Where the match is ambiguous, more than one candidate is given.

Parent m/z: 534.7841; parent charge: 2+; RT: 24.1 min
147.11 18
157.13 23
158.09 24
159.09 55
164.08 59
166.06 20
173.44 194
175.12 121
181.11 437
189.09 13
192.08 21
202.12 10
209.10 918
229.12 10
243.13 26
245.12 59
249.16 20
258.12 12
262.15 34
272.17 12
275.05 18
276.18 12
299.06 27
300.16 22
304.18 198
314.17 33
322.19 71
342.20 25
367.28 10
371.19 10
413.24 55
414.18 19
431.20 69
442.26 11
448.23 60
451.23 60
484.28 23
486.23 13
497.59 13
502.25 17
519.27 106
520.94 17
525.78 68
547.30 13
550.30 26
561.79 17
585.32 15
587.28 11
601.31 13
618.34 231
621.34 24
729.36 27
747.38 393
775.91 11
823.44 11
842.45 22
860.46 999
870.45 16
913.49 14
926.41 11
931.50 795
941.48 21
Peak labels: 158.09 (y1-NH3), 159.09 (imm(W)), 175.12 (y1), 181.11 (a2), 209.10 (b2), 229.12 (int. EV), 243.13 (int. IE), 245.12 (y2-NH3), 258.12 (int. AW), 262.15 (y2), 300.16 (int. EVA), 304.18 (b3-H2O), 314.17 (int. AIE), 322.19 (b3), 342.20 (int. IEV), 431.20 (y3-NH3), 448.23 (y3), 451.23 (b4), 519.27 (y4), 525.78 (precursor-H2O^2), 550.30 (b5), 601.31 (y5-NH3), 618.34 (y5), 621.34 (b6), 729.36 (y6-H2O), 747.38 (y6), 842.45 (y7-H2O), 860.46 (y7), 913.49 (y8-H2O), 931.50 (y8)
Proposed sequence: HAIEVAWSR
Confidence: confident
Formula: C48H73N15O13; Calculated mass: 1067.5512 Da; Error: +2.3 ppm; Intensity explained: 87%; Cleavages seen: 8 of 8; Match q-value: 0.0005; Order not fixed by the main ion series: none

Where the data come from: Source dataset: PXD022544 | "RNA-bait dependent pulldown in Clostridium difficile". Material from Clostridioides difficile 630 was analysed. Recorded for this sample: strain: 630; material: cell lysate; extract: RNA-bait pull-down eluate (streptavidin beads). Enzymatic digestion was performed using trypsin. The fragmentation method was HCD, and the measurements were made on Orbitrap Fusion.